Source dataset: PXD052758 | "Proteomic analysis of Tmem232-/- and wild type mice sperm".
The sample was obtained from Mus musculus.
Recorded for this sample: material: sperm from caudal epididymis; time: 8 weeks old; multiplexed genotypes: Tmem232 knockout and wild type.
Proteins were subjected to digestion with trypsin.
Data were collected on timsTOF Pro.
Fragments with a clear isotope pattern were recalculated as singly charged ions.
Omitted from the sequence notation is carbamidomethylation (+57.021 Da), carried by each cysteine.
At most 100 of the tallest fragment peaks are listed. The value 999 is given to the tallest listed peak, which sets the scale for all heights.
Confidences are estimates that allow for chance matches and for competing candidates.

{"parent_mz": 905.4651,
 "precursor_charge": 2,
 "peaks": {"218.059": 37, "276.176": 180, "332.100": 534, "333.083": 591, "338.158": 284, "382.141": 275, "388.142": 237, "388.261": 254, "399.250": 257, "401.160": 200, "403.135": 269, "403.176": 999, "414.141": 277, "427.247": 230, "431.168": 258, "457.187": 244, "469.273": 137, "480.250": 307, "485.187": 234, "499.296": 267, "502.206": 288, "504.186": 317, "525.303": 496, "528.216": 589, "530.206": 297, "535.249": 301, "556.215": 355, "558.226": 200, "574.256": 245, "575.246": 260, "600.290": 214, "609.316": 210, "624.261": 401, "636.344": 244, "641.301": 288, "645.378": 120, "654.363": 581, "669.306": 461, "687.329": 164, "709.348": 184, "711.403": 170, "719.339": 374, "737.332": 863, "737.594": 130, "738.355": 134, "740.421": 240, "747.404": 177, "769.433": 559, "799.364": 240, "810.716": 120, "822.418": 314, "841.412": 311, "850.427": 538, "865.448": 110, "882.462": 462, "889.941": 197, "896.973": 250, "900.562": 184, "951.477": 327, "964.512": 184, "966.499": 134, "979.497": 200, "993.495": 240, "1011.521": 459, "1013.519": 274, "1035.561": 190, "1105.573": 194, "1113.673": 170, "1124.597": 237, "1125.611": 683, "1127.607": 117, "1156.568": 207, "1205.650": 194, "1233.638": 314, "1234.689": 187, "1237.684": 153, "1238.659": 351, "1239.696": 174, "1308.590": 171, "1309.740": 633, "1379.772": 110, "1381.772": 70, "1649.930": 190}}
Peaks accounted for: 388.261 y3+; 654.363 y5+; 882.462 y7+; 1011.521 y8+; 1124.597 y9+; 1237.684 y10+; 1379.772 y12+; 218.059 b2+; 332.100 b3+; 431.168 b4+; 502.206 b5+; 1156.568 b11+; 636.344 y5-H2O+; 865.448 y7-NH3+; 993.495 y8-H2O+; 414.141 b4-NH3+; 485.187 b5-NH3+; 556.215 b6-NH3+; 669.306 b7-NH3+; 403.176 a4+
Top hit: CGNVAAILELDEHLQK (prob. 0.99)
Chemical formula: C77H128N22O26S | Monoisotopic mass: 1808.9091 Da | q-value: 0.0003 | Source protein: Serine/threonine-protein phosphatase 4 catalytic subunit (Ppp4c, P97470) | Protein positions: 266-281 | Taxon: Mus musculus | Measured neutral mass: 1808.916 Da | Order not shown by the fragments: C1-G2, L10-D11, E12-H13, L14-K16